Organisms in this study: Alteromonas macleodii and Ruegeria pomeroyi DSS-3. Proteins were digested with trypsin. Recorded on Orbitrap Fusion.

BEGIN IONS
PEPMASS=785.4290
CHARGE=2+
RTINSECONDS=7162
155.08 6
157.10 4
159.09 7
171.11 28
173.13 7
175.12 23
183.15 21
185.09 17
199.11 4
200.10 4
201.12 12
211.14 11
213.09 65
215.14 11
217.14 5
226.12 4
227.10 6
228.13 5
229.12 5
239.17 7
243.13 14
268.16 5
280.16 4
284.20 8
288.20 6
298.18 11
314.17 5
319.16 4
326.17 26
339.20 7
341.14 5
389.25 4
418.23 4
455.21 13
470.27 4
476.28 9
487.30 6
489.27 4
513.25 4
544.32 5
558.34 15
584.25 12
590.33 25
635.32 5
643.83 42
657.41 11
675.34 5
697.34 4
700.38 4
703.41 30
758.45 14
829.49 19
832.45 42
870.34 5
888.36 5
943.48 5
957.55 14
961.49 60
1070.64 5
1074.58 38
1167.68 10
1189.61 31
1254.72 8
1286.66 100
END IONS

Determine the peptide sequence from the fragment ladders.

The precursor sits at m/z 785.4290 with charge 2+, so the neutral mass is 1568.843 Da.

Stepping through the y ions from the C-terminus, beginning from water plus a proton (19.018):
y1 175.12: +156.10 = R
y2 288.20: +113.08 = L/I
y3 389.25: +101.05 = T
y4 476.28: +87.03 = S
y5 590.33: +114.05 = N
y6 703.41: +113.08 = L/I
y7 832.45: +129.04 = E
y8 961.49: +129.04 = E
y9 1074.58: +113.09 = L/I
y10 1189.61: +115.03 = D
y11 1286.66: +97.05 = P
End of the y ladder to MH+: 283.19 = a gap, left open

b series (read from the N-terminus; start 1.007, a proton):
b2 171.11: +170.10 = a gap (could be A + V, or G + L/I, in either order)
b3 284.20: +113.09 = L/I

Reading, N- to C-terminus: {170.10}LPDLEELNSTLR (unresolved stretches are given as masses). L stands for leucine or isoleucine, which have the same mass.

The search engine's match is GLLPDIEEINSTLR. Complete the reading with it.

170.10 = GL (calculated 170.106)
Its calculated mass is 1568.841 Da, and the precursor gives 1568.843.

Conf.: 99%
What each peak is:
175.12	y(1)
288.20	y(2)
389.25	y(3)
476.28	y(4)
590.33	y(5)
703.41	y(6)
832.45	y(7)
961.49	y(8)
1074.58	y(9)
1189.61	y(10)
1286.66	y(11)
643.83	y(11)++
700.38	y(12)++
171.11	b(2)
284.20	b(3)
943.48	y(8)-H2O
635.32	y(11)-NH3++
183.15	int(LP-CO)
185.09	int(PD-CO)
201.12	int(DI-CO)
211.14	int(LP)
213.09	int(PD)
215.14	int(TL)
228.13	int(IN)
229.12	int(DI)
243.13	int(IE)
326.17	int(LPD)
455.21	int(PDIE)
584.25	int(PDIEE)
697.34	int(PDIEEI)